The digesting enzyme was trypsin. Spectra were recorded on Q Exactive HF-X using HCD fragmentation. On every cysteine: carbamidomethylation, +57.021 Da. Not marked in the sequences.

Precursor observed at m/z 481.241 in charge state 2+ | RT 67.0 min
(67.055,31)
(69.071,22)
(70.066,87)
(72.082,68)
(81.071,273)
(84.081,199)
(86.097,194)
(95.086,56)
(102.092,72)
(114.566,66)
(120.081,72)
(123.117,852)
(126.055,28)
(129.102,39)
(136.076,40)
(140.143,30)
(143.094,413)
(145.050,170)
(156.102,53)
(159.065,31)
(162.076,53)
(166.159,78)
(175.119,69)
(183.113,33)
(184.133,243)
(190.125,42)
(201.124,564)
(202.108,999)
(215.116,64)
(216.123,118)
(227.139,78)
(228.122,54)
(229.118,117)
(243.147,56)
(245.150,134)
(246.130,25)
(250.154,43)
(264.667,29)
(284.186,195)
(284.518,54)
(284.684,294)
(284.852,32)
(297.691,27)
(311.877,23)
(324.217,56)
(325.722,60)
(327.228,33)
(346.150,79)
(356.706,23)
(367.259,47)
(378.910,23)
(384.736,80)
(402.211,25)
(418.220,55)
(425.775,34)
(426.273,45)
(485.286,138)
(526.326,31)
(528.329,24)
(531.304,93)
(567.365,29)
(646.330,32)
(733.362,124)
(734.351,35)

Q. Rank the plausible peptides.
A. DLSDLGWR
Estimated confidence: 0.99
Other contenders: none in contention

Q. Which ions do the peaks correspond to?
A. 86.10 is immonium L/I | 175.12 is y1 | 201.12 is a2 | 229.12 is b2 | 418.22 is y3 | 531.30 is y4 | 646.33 is y5 | 733.36 is y6

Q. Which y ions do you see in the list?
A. y1, y3, y4, y5 and y6.

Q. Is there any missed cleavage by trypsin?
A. No site was missed.

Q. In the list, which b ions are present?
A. b2.

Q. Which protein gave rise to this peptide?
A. Insulysin (Esi_0007_0230, D8LRX2), residues 508 to 515.